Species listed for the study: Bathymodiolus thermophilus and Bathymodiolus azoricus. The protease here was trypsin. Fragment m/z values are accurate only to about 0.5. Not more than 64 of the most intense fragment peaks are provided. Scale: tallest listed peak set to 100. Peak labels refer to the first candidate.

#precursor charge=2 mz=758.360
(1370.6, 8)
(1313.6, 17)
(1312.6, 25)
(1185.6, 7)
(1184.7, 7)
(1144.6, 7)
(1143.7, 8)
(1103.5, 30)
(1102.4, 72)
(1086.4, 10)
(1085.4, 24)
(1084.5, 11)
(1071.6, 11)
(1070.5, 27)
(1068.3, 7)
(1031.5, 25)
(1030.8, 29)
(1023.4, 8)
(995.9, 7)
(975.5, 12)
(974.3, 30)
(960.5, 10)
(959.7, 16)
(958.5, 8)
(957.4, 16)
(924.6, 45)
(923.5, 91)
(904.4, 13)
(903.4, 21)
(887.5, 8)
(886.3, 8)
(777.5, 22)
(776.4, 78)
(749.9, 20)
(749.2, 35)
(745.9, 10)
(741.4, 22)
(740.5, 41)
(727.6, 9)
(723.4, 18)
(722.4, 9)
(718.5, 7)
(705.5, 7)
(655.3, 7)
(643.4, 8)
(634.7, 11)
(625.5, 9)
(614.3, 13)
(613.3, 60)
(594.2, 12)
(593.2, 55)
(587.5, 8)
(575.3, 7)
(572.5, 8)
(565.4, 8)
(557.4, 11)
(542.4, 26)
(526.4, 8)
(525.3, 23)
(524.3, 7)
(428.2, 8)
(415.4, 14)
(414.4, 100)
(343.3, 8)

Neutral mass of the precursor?
1514.705 Da, where the mass equals 2 times (m/z − 1.00728).

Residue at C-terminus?
Lysine, i.e. K.

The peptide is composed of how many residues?
The peptide has 13 residues.

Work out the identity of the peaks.
y4 at 414.4, y5 +Q at 542.4, y6 +A at 613.3, y7 +Y at 776.4, y8 +F at 923.5, y9 +F at 1070.5, y10 +N at 1184.7, y11 2+ +T at 643.4, b5 at 593.2, b6 +F at 740.5, b7 +Y at 903.4, b8 +A at 974.3, b9 +Q at 1102.4, b11 +PL at 1312.6, y5-H2O at 524.3, y5-NH3 at 525.3, b4-H2O at 428.2, b5-H2O at 575.3, b6-NH3 at 723.4, b7-NH3 at 886.3, b8-NH3 at 957.4, b9-H2O at 1084.5, b9-NH3 at 1085.4, prec-H2O 2+ at 749.2, y4 M+1 at 415.4, y5-NH3 M+1 at 526.4, b5 M+1 at 594.2, y6 M+1 at 614.3, b6 M+1 at 741.4, y7 M+1 at 777.5, b7 M+1 at 904.4, y8 M+1 at 924.6, b8-NH3 M+1 at 958.5, b8 M+1 at 975.5, y9 M+1 at 1071.6, b9-NH3 M+1 at 1086.4, b9 M+1 at 1103.5, b11 M+1 at 1313.6

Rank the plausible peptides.
DDTNFFYAQPLGK
Reliability: 0.99